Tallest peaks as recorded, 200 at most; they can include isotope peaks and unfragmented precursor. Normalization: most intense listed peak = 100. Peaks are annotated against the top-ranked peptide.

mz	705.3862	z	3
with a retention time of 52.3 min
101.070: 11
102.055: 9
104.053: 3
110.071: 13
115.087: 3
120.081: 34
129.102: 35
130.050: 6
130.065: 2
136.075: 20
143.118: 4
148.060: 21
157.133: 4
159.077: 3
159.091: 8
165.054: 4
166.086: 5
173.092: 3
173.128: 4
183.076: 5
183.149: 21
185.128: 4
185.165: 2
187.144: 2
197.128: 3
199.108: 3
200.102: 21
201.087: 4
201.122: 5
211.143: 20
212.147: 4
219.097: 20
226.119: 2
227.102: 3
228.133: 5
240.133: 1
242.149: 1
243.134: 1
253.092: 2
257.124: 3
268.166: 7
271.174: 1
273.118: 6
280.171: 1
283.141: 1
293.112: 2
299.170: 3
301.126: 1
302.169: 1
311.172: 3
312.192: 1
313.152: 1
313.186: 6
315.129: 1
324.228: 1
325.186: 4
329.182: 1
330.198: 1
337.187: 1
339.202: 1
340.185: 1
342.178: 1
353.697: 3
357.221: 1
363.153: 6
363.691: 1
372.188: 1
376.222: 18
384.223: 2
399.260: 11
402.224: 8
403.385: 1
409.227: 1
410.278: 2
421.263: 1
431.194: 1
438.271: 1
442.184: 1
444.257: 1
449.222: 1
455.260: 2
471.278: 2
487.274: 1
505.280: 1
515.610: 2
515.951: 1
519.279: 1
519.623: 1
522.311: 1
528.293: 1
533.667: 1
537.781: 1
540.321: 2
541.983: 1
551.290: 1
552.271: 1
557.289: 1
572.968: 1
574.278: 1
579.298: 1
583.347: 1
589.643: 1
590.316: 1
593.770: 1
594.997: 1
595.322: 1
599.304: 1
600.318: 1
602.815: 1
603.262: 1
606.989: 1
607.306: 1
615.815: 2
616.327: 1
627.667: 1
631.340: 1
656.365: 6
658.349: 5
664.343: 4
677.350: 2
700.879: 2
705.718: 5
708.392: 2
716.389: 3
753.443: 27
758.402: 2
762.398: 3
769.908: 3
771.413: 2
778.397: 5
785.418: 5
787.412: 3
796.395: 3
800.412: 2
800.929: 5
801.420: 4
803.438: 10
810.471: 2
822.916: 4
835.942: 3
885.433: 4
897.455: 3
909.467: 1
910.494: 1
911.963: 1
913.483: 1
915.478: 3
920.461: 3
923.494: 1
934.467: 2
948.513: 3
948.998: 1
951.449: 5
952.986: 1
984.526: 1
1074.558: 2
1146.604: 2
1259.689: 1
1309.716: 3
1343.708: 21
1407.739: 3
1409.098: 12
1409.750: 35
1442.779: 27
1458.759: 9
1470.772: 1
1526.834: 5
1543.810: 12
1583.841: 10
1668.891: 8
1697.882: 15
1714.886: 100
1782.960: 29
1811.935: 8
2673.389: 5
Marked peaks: 101.07 imm(Q), 102.06 imm(E), 130.05 y1-H2O, 136.08 imm(Y), 148.06 y1, 183.08 b2-NH3, 200.10 b2, 201.09 y2-H2O, 219.10 y2, 313.19 b3, 384.22 b4, 455.26 b5, 595.32 y11++, 656.37 y7, 769.91 b14-NH3++, 1782.96 b17
Interpretation: AQIAAKNLDKEYLPIGGLAE (90%)
Mods: none; Chemical formula: C95H156N24O30; Theoretical neutral mass: 2113.1419 Da; Cleavages seen: 9 of 19; Protein: Aspartate aminotransferase, mitochondrial (Got2, P05202); Residues: 85-104; Species: Mus musculus; Measured neutral mass: 2113.137 Da

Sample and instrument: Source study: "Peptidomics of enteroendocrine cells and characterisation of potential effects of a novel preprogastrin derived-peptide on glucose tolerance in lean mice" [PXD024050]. The origin of the sample is Mus musculus. These are peptides measured without any protease digest. Measurements were performed with Q Exactive as the instrument.